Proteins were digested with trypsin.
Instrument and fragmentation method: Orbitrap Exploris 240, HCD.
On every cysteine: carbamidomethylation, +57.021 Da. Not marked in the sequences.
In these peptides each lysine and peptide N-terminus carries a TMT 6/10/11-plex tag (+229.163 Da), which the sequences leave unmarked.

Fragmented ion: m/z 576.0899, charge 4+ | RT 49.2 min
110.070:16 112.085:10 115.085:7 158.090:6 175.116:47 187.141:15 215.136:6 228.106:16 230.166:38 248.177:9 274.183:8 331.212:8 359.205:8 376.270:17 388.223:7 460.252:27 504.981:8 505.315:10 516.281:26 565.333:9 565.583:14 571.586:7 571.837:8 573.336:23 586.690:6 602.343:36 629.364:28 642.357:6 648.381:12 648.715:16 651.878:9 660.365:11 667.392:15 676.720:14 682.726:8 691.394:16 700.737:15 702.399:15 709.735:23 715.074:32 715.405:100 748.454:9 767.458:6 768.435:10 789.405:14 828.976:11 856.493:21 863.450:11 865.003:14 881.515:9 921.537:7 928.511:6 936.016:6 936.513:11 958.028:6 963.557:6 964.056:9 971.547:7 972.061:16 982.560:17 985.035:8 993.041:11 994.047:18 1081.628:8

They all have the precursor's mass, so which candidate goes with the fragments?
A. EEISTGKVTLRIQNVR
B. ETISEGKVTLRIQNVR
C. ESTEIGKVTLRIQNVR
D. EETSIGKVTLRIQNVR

ETISEGKVTLRIQNVR, choice B.

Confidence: near certain
Peak identities:
112.085	Imm-R-NH3
158.090	y1-NH3
175.116	y1
187.141	int TI-CO
215.136	int TI
230.166	cleaved tag
274.183	y2
331.212	a1
359.205	b1
388.223	y3
460.252	b2
504.981	y11(3+)
505.315	y11(3+) isotope
516.281	y4
571.586	precursor-H2O(4+)
571.837	precursor-H2O(4+) isotope
573.336	b3
602.343	b7(2+)
629.364	y5
642.357	b4-H2O
648.381	y15(3+)
648.715	y15(3+) isotope
651.878	b8(2+)
660.365	b4
676.720	b14(3+)
702.399	b9(2+)
748.454	y11-NH3(2+)
768.435	y6-NH3
789.405	b5
856.493	y13-NH3(2+)
865.003	y13(2+)
881.515	y7-NH3
921.537	y14(2+)
963.557	y15-NH3(2+)
964.056	y15-NH3(2+) isotope
972.061	y15(2+)
982.560	y8-NH3
1081.628	y9-NH3